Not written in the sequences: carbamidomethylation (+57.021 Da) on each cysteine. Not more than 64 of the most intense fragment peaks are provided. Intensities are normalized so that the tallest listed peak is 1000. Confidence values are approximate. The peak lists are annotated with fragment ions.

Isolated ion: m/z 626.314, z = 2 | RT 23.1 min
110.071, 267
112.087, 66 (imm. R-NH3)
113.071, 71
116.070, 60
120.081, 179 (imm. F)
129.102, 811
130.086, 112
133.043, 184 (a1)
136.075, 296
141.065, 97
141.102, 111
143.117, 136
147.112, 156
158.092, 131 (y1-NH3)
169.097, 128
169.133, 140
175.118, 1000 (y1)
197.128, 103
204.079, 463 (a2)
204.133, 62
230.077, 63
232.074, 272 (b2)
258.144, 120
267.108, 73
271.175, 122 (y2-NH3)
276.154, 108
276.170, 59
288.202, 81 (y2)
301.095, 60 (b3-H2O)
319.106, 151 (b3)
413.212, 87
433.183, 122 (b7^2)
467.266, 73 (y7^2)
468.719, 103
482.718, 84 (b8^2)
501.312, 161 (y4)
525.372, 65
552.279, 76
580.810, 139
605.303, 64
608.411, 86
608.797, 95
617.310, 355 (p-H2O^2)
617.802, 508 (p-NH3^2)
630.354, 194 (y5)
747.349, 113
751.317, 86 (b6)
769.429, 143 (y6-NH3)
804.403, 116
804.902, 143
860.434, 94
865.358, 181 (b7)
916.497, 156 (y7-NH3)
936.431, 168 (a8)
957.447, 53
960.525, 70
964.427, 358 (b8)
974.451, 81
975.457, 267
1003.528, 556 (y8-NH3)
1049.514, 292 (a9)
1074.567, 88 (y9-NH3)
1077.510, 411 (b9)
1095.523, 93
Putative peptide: CASFRENVLR
Confidence: near certain, 99%
PTMs: only the fixed ones
Molecular formula: C52H86N18O16S
Cleavages seen: 7 of 9
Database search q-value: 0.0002
Source protein: Serotransferrin (TF, Q29443)
Protein's organism: Bos taurus

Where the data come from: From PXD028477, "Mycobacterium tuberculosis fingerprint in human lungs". Species listed for the study: Homo sapiens and Mycobacterium tuberculosis H37Rv. Proof-of-concept study testing whether pulmonary tuberculosis can be diagnosed from exhaled breath condensate (EBC) by detecting Mycobacterium tuberculosis lipids, lipoarabinomannan and proteins. Label-free proteomics compared individual EBCs from smear-positive adult TB patients and culture- or smear-positive children with healthy adults, healthy children and adults with bacterial pneumonia, and followed some children during anti-TB treatment. The sample: material: exhaled breath condensate; extract: total protein, trypsin digest. Proteolytic enzyme: trypsin. The data come from Q Exactive HF-X.